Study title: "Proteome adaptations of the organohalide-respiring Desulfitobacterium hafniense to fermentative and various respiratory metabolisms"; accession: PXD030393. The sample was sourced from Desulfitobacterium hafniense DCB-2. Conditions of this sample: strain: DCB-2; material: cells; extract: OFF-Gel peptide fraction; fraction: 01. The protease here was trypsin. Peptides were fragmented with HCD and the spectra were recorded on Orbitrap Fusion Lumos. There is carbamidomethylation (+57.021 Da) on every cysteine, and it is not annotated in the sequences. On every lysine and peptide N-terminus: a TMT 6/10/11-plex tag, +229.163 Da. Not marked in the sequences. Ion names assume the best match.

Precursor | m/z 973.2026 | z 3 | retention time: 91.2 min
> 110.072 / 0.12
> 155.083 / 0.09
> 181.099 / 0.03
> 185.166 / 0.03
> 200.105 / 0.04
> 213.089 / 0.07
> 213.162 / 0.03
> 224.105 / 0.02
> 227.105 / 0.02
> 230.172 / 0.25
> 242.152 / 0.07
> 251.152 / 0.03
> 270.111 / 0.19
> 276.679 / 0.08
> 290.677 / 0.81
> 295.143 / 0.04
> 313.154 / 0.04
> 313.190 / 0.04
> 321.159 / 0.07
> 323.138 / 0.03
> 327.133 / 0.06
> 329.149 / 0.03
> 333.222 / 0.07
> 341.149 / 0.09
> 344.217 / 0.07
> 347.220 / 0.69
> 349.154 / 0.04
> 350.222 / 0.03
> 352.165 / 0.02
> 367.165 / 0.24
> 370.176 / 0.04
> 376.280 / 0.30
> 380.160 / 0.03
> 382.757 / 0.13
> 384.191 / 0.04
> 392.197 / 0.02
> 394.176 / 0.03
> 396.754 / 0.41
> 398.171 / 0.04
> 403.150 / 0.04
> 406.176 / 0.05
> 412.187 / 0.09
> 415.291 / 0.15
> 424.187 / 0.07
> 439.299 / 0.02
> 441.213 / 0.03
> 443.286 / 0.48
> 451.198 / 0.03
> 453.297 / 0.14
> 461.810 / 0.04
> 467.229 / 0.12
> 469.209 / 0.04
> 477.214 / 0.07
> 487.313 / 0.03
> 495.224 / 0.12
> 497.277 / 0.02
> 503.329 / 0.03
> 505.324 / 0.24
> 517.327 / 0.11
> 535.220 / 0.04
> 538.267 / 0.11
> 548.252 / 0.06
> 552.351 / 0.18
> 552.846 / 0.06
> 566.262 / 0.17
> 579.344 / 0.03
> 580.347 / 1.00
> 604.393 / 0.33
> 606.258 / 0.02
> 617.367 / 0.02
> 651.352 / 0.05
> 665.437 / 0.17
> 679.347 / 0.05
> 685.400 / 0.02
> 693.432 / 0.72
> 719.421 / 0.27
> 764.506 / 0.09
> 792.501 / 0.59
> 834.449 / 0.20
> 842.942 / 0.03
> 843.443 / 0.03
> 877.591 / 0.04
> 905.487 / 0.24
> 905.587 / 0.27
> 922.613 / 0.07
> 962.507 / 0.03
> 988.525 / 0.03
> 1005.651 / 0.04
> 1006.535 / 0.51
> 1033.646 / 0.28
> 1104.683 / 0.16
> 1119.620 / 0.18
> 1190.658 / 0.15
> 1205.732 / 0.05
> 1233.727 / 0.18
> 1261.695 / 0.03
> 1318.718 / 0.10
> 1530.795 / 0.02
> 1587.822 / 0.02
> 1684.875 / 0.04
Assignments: 376.28 y1 +K, 505.32 y2 +E, 604.39 y3 +V, 719.42 y4 +D, 834.45 y5 +D, 905.49 y6 +A, 1006.54 y7 +T, 1119.62 y8 +I, 1190.66 y9 +A, 1261.70 y10 +A, 1318.72 y11 +G, 1530.80 y13 +PD, 1587.82 y14 +G, 1684.88 y15 +P, 842.94 y15 2+, 344.22 b2 +GG, 443.29 b3 +V, 580.35 b4 +H, 290.68 b4 2+, 693.43 b5 +L, 347.22 b5 2+, 792.50 b6 +V, 396.75 b6 2+, 905.59 b7 +L, 453.30 b7 2+, 1033.65 b8 +Q, 517.33 b8 2+, 1104.68 b9 +A, 552.85 b9 2+, 1233.73 b10 +E, 617.37 b10 2+, 487.31 y2-H2O, 988.53 y7-H2O, 651.35 y11-NH3 2+, 685.40 b12-H2O 2+, 415.29 a3, 552.35 a4, 665.44 a5, 764.51 a6, 877.59 a7, 1005.65 a8, 1205.73 a10, 155.08 internal-PG, 185.17 internal-LV-CO, 200.11 internal-QA, 213.09 internal-PD, 213.16 internal-LV, 227.11 internal-EP, 242.15 internal-LQ, 251.15 internal-HL, 270.11 internal-GPD, 313.19 internal-LQA, 327.13 internal-GPDG, 329.15 internal-QAE, 341.15 internal-PDGA, 350.22 internal-VHL, 367.17 internal-PGPD, 403.15 internal-TADD, 412.19 internal-PDGAA, 424.19 internal-PGPDG, 495.22 internal-PGPDGA, 110.07 immonium H, 230.17 cleaved tag, 843.44 y15 2+ iso1
Peptide: GGVHLVLQAEPGPDGAAITADDVEK
Chance of being right: 0.99
Mods: only the fixed ones; Elemental formula: C122[13C]8H211N31[15N]2O42; Precursor mass error: +8.9 ppm; Taxon: Desulfitobacterium hafniense; Stretches of unproven order: G1-G2, P13-D14